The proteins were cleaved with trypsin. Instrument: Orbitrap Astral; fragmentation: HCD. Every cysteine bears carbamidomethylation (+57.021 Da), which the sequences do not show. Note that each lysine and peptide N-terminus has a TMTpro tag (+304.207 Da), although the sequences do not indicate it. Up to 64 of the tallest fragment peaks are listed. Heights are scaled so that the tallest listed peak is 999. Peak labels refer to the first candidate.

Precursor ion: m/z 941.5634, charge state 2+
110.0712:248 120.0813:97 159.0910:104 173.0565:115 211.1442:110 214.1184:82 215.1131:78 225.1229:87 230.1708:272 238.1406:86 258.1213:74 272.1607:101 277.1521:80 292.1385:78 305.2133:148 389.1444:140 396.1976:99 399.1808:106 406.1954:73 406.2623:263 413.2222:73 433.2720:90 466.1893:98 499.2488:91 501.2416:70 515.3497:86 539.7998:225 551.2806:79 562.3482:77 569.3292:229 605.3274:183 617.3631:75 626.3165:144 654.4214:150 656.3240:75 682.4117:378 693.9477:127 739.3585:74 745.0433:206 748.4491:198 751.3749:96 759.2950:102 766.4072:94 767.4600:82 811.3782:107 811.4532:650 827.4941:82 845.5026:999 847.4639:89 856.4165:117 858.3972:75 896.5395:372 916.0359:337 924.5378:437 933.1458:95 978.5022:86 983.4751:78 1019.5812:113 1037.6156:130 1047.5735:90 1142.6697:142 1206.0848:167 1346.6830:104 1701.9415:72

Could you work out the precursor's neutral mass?
Neutral mass = 2 × (m/z − 1.00728) = 1881.112 Da.

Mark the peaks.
{"y4": 748.4491, "y5 +P": 845.5026, "b1 +T": 406.2623, "b2 +Y": 569.3292, "b3 +I": 682.4117, "b4 +E": 811.4532, "b5 +L": 924.5378, "b6 +L": 1037.6156, "y2-H2O": 562.3482, "y5-H2O": 827.4941, "a3": 654.4214, "a5": 896.5395, "int. YIE": 406.1954, "cleaved tag": 305.2133}

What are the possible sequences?
TYIELLPPAEK
Confidence: 99%